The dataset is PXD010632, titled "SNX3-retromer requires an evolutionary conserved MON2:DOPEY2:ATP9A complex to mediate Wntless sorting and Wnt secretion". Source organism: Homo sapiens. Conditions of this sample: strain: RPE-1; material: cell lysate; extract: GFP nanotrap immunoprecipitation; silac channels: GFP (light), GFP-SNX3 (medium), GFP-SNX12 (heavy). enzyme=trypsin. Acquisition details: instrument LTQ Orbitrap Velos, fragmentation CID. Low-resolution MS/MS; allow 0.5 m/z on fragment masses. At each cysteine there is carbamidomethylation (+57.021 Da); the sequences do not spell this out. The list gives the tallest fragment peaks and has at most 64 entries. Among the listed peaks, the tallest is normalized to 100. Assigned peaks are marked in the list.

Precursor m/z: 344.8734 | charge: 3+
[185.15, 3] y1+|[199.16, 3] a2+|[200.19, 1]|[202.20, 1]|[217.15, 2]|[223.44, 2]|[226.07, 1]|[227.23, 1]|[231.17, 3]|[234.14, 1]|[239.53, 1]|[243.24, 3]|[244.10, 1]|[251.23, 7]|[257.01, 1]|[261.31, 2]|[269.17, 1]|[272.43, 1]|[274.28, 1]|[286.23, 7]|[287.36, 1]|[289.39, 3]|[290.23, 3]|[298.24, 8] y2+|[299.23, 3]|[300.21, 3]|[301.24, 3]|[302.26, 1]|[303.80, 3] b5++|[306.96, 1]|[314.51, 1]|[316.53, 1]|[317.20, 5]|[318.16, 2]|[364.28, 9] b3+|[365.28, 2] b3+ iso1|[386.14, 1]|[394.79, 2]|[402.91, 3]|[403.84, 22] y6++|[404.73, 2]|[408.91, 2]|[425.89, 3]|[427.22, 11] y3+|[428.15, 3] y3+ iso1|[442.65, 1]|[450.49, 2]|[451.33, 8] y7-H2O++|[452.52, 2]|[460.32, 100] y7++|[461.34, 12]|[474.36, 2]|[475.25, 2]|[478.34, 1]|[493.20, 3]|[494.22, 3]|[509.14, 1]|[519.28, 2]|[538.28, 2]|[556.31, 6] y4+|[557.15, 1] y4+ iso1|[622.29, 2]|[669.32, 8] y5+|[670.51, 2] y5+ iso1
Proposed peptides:
1) LLHIEELR[+10.0083] (secure)
Mods: a heavy SILAC label on R8 | Backbone bonds with an ion: 7 of 7 | Species: Homo sapiens | Measured neutral mass: 1031.598 Da | Residues the ladder does not order: none